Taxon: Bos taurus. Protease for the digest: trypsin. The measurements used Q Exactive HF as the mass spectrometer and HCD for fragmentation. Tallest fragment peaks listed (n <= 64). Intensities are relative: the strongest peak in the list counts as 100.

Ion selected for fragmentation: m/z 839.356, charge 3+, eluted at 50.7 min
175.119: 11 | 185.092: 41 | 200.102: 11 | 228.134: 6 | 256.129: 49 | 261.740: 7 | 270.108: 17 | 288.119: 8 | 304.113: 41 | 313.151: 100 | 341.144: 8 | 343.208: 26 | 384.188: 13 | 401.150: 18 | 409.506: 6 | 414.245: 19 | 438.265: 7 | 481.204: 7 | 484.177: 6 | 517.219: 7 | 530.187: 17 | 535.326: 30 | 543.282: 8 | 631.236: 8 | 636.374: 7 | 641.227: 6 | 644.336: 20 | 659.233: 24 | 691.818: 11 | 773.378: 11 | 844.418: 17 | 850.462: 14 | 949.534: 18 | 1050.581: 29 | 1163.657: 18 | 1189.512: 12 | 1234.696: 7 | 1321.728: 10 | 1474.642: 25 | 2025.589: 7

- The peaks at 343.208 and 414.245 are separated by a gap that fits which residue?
  The distance between the peaks is 71.037, which fits the residue mass of alanine (A), 71.037.

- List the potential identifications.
  [+42.0106]-AAAGAPDGMEEPGMDTEAETEAPAR
Match confidence: 99%

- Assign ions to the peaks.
  - 313.15: b4
- 256.13: b3
- 185.09: b2
- 343.21: y3
- 1474.64: y14
- 659.23: internal PDGMEE
- 644.34: y6
- 414.25: y4
- 401.15: internal PDGM
- 844.42: y8
- 270.11: internal PDG
- 384.19: b5
- 175.12: y1
- 200.10: internal AAG
- 773.38: y7
- 341.14: internal GAPD
- 543.28: y5
- 631.24: internal PGMDTE
- 228.13: a3

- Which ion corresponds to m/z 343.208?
  The peak at m/z 343.208 is y3: the last 3 residues (PAR), charge 1+.

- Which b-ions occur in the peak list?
  b2, b3, b4 and b5.

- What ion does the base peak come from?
  The identity of the m/z 313.151 peak is b4: the first 4 residues (AAAG), charge 1+.

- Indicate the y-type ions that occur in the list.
  y1, y3, y4, y5, y6, y7, y8 and y14.